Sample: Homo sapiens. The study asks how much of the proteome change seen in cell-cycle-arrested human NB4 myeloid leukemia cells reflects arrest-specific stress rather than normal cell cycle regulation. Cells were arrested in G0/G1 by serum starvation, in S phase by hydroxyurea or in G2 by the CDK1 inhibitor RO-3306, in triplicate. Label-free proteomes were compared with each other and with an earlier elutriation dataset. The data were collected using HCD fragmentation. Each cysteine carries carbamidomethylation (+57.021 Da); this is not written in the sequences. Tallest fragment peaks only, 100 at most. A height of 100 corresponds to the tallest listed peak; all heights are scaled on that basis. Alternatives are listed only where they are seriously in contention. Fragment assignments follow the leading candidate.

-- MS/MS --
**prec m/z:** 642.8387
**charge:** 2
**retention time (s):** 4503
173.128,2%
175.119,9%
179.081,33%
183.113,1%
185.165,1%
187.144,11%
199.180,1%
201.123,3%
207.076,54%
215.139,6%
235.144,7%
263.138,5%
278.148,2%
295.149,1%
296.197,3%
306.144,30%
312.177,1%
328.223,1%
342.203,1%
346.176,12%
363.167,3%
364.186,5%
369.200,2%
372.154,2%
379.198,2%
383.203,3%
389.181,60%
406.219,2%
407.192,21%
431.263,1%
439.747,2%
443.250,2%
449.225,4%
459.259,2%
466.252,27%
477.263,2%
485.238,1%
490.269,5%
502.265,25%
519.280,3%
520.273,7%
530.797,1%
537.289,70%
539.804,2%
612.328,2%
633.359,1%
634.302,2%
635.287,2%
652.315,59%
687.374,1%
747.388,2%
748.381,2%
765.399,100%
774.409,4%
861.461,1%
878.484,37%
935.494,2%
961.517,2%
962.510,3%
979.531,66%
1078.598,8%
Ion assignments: 175.119 is y1+ +R, 312.177 is y2+ +H, 369.200 is y3+ +G, 466.252 is y4+ +P, 537.289 is y5+ +A, 652.315 is y6+ +D, 765.399 is y7+ +I, 383.203 is y7++, 878.484 is y8+ +I, 439.747 is y8++, 979.531 is y9+ +T, 490.269 is y9++, 1078.598 is y10+ +V, 539.804 is y10++, 207.076 is b1+ +(carb)-Y, 306.144 is b2+ +V, 407.192 is b3+ +T, 520.273 is b4+ +I, 633.359 is b5+ +I, 748.381 is b6+ +D, 295.149 is y2-NH3+, 449.225 is y4-NH3+, 634.302 is y6-H2O+, 635.287 is y6-NH3+, 747.388 is y7-H2O+, 861.461 is y8-NH3+, 961.517 is y9-H2O+, 962.510 is y9-NH3+, 530.797 is y10-H2O++, 389.181 is b3-H2O+, 502.265 is b4-H2O+, 179.081 is a1+, 278.148 is a2+, 379.198 is a3+, 173.128 is int. VT-CO, 183.113 is int. VT-H2O, 187.144 is int. TI-CO, 201.123 is int. VT, 215.139 is int. TI, 328.223 is int. TII, 342.203 is int. IID, 443.250 is int. TIID
Proposed peptides:
#1 (carb)-YVTIIDAPGHR (confident, 99%)
Mods: carbamylation on the N-terminus
Chemical formula: C57H89N17O17
Explained intensity: 92%
Bond coverage: 10 of 10